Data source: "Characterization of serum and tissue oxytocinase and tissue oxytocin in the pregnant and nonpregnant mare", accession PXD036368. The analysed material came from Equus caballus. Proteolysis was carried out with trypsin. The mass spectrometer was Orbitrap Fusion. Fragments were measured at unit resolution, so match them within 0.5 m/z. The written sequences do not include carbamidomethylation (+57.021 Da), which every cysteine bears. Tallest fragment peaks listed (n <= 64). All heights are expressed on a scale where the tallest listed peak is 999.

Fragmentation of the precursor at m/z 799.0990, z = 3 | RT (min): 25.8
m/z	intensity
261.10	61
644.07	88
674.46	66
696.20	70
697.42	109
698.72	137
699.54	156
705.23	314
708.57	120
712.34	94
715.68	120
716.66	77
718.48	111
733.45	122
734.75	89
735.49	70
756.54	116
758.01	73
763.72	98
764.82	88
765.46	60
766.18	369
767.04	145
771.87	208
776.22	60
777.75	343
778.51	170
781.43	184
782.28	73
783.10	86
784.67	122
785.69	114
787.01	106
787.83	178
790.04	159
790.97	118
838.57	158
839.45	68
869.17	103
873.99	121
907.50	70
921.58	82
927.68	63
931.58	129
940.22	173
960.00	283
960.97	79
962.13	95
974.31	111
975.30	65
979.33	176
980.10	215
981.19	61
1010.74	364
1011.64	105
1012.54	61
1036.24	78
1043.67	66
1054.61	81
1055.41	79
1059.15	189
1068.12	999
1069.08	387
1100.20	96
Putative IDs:
#1 VPLKVQEADEAKLQQTEAELR (confidence 90%)
Formula: C103H175N29O36
Mass error: -0.1 ppm
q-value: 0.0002
From protein: Valine--tRNA ligase (VARS1, F6UXK2)
Species: Equus caballus
Precursor neutral mass: 2394.275 Da
Order not shown by the fragments: V1-P2, K4-D9, A11-L13, T16-E19, L20-R21
Annotation:
261.10	61	?
644.07	88	y11²⁺
674.46	66	?
696.20	70	y18³⁺
697.42	109	?
698.72	137	?
699.54	156	y12-H2O²⁺
705.23	314	?
708.57	120	y12²⁺
712.34	94	?
715.68	120	?
716.66	77	?
718.48	111	y6
733.45	122	?
734.75	89	?
735.49	70	?
756.54	116	?
758.01	73	?
763.72	98	?
764.82	88	?
765.46	60	?
766.18	369	y13²⁺ or y20³⁺
767.04	145	?
771.87	208	?
776.22	60	?
777.75	343	?
778.51	170	?
781.43	184	?
782.28	73	?
783.10	86	?
784.67	122	?
785.69	114	?
787.01	106	?
787.83	178	?
790.04	159	?
790.97	118	?
838.57	158	?
839.45	68	?
869.17	103	?
873.99	121	?
907.50	70	?
921.58	82	?
927.68	63	?
931.58	129	?
940.22	173	?
960.00	283	?
960.97	79	?
962.13	95	?
974.31	111	y8
975.30	65	y8 isotope
979.33	176	?
980.10	215	?
981.19	61	?
1010.74	364	?
1011.64	105	?
1012.54	61	?
1036.24	78	?
1043.67	66	y18²⁺
1054.61	81	b19²⁺
1055.41	79	?
1059.15	189	?
1068.12	999	?
1069.08	387	?
1100.20	96	y19²⁺